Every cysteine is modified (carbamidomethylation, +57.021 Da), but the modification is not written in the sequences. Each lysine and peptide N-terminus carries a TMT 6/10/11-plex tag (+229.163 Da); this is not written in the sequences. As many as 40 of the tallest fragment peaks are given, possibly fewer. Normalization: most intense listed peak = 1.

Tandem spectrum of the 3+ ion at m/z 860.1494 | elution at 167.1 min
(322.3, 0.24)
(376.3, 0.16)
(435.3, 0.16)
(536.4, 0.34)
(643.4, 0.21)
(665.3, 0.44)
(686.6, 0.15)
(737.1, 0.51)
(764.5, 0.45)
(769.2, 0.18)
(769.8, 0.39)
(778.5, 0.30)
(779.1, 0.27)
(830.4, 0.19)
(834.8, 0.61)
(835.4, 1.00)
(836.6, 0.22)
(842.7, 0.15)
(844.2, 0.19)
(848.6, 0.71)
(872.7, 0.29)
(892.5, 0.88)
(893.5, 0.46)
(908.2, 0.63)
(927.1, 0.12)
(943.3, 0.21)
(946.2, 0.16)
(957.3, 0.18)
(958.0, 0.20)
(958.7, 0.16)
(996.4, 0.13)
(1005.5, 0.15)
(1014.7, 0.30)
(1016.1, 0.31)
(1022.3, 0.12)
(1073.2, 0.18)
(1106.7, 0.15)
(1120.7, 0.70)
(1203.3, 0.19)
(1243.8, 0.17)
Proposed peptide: ILSTADLATQQTTLGAVETLFR
Posterior probability: 0.99
PTMs: only the fixed ones; Elemental formula: C111[13C]4H193N28[15N]O37; Mass error: +1.8 ppm; Bond coverage: 14 of 21; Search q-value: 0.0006; Protein match: Polymerase nucleotidyl transferase domain-containing protein (PAPYR_5830, A0ABQ8UGQ6); Observed mass: 2577.426 Da; Residues whose order the peaks leave open: I1-D6, T9-Q10, F21-R22
Peaks accounted for:
322.3 → y2
435.3 → y3
536.4 → y4
665.3 → y5
764.5 → y6
835.4 → y7
892.5 → y8
1005.5 → y9
1106.7 → y10
830.4 → b6
943.3 → b7
1014.7 → b8
1243.8 → b10
686.6 → b11(2+)
737.1 → b12(2+)
844.2 → b14(2+)
872.7 → b15(2+)
908.2 → b16(2+)
958.0 → b17(2+)
1022.3 → b18(2+)
778.5 → b13-18(2+)
836.6 → y7+i
893.5 → y8+i

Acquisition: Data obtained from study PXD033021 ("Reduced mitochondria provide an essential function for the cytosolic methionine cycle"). Derived from Paratrimastix pyriformis. The sample: material: cells; tmt channels: differential centrifugation subcellular fractions (LOPIT). Proteins were digested with trypsin. Acquired on Orbitrap Fusion with CID. Fragments were measured at unit resolution, so match them within 0.5 m/z.